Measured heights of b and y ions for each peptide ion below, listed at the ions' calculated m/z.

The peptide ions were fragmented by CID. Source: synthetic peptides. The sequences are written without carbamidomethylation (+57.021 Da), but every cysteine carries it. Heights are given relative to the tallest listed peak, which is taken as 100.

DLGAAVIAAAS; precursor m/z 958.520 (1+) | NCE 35
[527.2824, 3%] (b6+);
[640.3665, 9%] (b7+);
[711.4036, 13%] (b8+);
[782.4407, 43%] (b9+);
[843.4935, 3%] (y10+);
[853.4778, 100%] (b10+)

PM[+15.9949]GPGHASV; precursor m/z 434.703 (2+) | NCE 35
[205.1183, 12%] (y2+);
[245.0954, 16%] (b2+);
[276.1554, 7%] (y3+);
[297.1287, 60%] (b6++);
[302.1169, 3%] (b3+);
[332.6472, 79%] (b7++);
[376.1632, 100%] (b8++);
[386.1763, 2%] (y8++);
[413.2143, 2%] (y4+);
[456.1911, 4%] (b5+);
[470.2358, 1%] (y5+);
[567.2885, 4%] (y6+);
[593.2501, 25%] (b6+);
[624.3100, 32%] (y7+);
[664.2872, 18%] (b7+);
[751.3192, 1%] (b8+);
[771.3454, 4%] (y8+)

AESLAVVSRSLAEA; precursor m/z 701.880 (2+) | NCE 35
[201.0870, 5%] (b2+);
[219.0975, 3%] (y2+);
[290.1347, 10%] (y3+);
[401.2031, 4%] (b4+);
[403.2187, 2%] (y4+);
[472.2402, 3%] (b5+);
[490.2508, 6%] (y5+);
[500.7747, 2%] (b10++);
[557.3168, 13%] (b11++);
[558.3246, 2%] (y11++);
[571.3086, 7%] (b6+);
[592.8353, 29%] (b12++);
[601.8406, 2%] (y12++);
[646.3519, 8%] (y6+);
[657.3566, 100%] (b13++);
[666.3619, 1%] (y13++);
[670.3770, 9%] (b7+);
[733.3839, 15%] (y7+);
[757.4091, 5%] (b8+);
[832.4523, 15%] (y8+);
[913.5101, 18%] (b9+);
[931.5208, 9%] (y9+);
[1000.5422, 10%] (b10+);
[1002.5579, 5%] (y10+);
[1113.6262, 47%] (b11+);
[1115.6418, 2%] (y11+);
[1184.6633, 34%] (b12+)